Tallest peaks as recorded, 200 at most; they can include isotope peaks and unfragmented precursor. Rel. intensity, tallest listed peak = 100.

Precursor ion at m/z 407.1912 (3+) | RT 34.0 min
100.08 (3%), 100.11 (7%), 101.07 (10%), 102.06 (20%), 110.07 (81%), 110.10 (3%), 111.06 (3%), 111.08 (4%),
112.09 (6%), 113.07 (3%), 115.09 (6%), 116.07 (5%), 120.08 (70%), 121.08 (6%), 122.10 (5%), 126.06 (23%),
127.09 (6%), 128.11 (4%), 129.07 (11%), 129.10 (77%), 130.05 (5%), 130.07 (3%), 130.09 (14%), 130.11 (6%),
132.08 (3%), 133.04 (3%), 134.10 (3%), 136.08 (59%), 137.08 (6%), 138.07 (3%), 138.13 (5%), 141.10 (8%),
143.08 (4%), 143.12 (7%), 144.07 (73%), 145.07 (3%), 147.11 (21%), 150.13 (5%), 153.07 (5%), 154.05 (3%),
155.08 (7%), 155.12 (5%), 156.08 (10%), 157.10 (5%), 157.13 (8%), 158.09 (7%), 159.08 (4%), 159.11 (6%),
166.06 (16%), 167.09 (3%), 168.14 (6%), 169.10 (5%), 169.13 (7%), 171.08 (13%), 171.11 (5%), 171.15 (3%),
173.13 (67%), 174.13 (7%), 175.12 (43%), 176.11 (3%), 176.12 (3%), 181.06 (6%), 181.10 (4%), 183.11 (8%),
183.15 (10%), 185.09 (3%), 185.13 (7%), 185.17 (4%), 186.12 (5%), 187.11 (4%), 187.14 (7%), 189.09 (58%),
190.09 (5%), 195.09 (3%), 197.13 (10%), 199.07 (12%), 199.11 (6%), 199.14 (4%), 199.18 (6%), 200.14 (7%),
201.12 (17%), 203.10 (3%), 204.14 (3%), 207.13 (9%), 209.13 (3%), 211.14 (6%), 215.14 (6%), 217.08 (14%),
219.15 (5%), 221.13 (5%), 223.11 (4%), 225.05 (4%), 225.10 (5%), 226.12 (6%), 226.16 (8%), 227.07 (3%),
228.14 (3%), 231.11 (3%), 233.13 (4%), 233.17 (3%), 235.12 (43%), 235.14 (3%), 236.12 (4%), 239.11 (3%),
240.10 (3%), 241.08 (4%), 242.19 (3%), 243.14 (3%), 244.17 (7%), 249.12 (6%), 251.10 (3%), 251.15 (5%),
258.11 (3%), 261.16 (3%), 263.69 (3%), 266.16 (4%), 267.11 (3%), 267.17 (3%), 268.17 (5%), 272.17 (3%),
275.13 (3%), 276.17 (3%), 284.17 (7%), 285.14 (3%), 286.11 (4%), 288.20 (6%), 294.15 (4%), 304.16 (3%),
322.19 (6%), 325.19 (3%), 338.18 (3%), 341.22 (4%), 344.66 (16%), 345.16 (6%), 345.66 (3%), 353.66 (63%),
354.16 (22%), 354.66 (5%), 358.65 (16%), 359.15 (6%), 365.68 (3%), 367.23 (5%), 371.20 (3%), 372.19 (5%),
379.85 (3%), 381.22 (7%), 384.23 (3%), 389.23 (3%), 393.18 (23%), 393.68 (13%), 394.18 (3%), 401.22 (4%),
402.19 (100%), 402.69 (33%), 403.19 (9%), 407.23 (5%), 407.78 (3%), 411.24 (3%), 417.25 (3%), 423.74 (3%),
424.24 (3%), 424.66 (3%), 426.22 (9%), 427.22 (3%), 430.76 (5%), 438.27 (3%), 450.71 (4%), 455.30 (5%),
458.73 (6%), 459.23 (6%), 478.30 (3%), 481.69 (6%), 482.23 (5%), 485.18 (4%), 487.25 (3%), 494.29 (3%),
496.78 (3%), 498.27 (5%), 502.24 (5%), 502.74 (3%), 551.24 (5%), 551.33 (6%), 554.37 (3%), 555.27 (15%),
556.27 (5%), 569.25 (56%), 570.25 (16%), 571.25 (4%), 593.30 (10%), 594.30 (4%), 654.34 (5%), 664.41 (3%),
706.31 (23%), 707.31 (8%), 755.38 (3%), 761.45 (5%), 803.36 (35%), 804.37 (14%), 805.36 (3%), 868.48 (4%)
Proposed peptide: DTSLPHSC(+57.02)FR
Chance of being right: 99%
Not ruled out: none
Molecular formula: C51H78N16O17S
Precursor mass error: +5.4 ppm
Measured neutral mass: 1218.552 Da
Specificity: one end was not made by the enzyme
Interpreted peaks:
y1 +R 175.12
y2 +F 322.19
y4 +SC(+57.02) 569.25
y5 +H 706.31
y5^2+ 353.66
y6 +P 803.36
y6^2+ 402.19
y7^2+ +L 458.73
y8^2+ +S 502.24
b2 +DT 217.08
y1-NH3 158.09
y4-H2O 551.24
y5-H2O^2+ 344.66
y6-H2O^2+ 393.18
b2-H2O 199.07
b3-H2O 286.11
a2 189.09
internal-SL-CO 173.13
internal-SL-H2O 183.11
internal-LP-CO 183.15
internal-SL 201.12
internal-PH-CO 207.13
internal-LP 211.14
internal-HS 225.10
internal-PH 235.12
immonium H 110.07
immonium R-NH3 112.09
immonium F 120.08
immonium C(cam) 133.04
immonium H isotope 111.08
immonium F isotope 121.08
internal-SL-CO isotope 174.13
y1 isotope 176.12
a2 isotope 190.09
internal-PH isotope 236.12
y5-H2O^2+ isotope 345.16
y5-H2O^2+ 2nd isotope 345.66
y5^2+ isotope 354.16
y5^2+ 2nd isotope 354.66
y6-H2O^2+ isotope 393.68
y6-H2O^2+ 2nd isotope 394.18
y6^2+ isotope 402.69
y6^2+ 2nd isotope 403.19
y7^2+ isotope 459.23
y8^2+ isotope 502.74
y4 isotope 570.25
y5 isotope 707.31
y6 isotope 804.37
y6 2nd isotope 805.36

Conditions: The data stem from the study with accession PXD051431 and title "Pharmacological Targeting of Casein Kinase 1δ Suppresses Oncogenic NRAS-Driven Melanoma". The origin of the sample is Homo sapiens. Sample details: strain: SK-MEL-103; material: cells; treatment: bait: FLAG-S-NRAS Q61R; extract: tandem affinity purification (anti-FLAG then S-protein). Enzyme: trypsin. Acquisition: HCD on Q Exactive.